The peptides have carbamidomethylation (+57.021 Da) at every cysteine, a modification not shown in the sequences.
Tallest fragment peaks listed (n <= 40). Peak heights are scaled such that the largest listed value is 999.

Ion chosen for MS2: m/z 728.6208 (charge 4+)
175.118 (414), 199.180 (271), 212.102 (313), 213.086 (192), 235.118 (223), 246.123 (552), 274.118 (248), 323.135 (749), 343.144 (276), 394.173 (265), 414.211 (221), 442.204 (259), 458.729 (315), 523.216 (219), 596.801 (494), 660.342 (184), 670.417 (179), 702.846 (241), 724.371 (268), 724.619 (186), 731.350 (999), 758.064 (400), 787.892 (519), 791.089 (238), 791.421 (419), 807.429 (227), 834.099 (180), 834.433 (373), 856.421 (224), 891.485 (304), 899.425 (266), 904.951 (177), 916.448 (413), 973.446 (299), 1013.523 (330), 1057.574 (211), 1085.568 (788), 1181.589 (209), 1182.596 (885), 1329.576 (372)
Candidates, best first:
* EPNAEVPRPIPHIGPDYIPTEEERR 0.90
Chemical formula: C128H199N37O41
Precursor error: -2.9 ppm
Matched intensity: 65%
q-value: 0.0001
Source protein: OCIA domain-containing protein 1 (OCIAD1, Q9NX40)
Observed mass: 2910.454 Da
Residues the ladder does not order: E1-A4, P7-I10, P15-D16, Y17-I18, P19-R24
Peaks accounted for:
ion	m/z
y12(2+)	731.35
b10-H2O	1085.57
b3-H2O	323.14
y13(2+)	787.89
y9(2+)	596.80
y20(3+) isotope	791.42
y1	175.12
y7	916.45
y19(3+)	758.06
y21(3+) isotope	834.43
y7(2+)	458.73
int(PN)	212.10
p-NH3(4+)	724.37
y7-NH3	899.43
b4-H2O	394.17
y11(2+)	702.85
y20(3+)	791.09
y14(2+)	856.42
int(PH)	235.12
b5-H2O	523.22
int(PD)	213.09
p-NH3(4+) isotope	724.62
b12-H2O(2+)	660.34
y21(3+)	834.10
y15(2+)	904.95

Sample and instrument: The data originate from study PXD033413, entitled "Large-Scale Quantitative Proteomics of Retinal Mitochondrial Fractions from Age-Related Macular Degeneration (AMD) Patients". organism=Homo sapiens. Recorded for this sample: material: retinal pigment epithelium, organelle-enriched fraction; clinical group: no AMD (Minnesota Grading System stage 1). Protein digestion was performed with trypsin. Measured on Orbitrap Fusion Lumos.